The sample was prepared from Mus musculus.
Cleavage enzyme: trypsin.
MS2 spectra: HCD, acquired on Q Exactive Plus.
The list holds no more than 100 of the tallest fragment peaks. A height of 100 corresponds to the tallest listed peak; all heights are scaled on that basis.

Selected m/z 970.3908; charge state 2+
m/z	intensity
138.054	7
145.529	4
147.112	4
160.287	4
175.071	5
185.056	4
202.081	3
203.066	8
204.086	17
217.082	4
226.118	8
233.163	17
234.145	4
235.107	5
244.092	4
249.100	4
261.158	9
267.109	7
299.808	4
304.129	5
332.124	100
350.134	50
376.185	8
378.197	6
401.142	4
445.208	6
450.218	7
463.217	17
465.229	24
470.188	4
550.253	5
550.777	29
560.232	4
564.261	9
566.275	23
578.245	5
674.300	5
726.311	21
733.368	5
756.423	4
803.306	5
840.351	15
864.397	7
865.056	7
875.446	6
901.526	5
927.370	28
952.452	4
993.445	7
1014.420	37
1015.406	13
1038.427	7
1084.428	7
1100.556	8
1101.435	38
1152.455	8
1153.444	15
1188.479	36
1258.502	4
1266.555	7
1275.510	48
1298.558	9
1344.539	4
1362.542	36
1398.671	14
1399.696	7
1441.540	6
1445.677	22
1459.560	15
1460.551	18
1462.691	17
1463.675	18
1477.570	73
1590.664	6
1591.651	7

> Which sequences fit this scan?
DSFIDSSSSSSNC[Carbamidomethyl]TSGSSK [0.99]

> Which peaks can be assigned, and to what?
147.112: y(1); 175.071: a(2); 185.056: b(2)-H2O; 202.081: int(SN); 203.066: b(2); 233.163: int(FI-CO); 234.145: y(2); 235.107: int(SF); 261.158: int(FI); 332.124: b(3)-H2O; 350.134: b(3); 376.185: int(FID); 378.197: y(4); 445.208: b(4)-H2O; 463.217: b(4); 465.229: y(5); 550.253: a(5); 560.232: b(5)-H2O; 566.275: y(6); 578.245: b(5); 726.311: y(7); 840.351: y(8); 1014.420: y(10); 1084.428: y(11)-NH3; 1188.479: y(12); 1275.510: y(13); 1344.539: y(14)-H2O; 1362.542: y(14); 1459.560: y(15)-H2O; 1460.551: y(15)-NH3; 1477.570: y(15); 1590.664: y(16)

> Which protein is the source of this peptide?
Ataxin-2 (Atxn2, O70305), residues 811 to 829.

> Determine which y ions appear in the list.
y1, y2, y4, y5, y6, y7, y8, y10, y12, y13, y14, y15 and y16.

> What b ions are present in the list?
b2, b3, b4 and b5.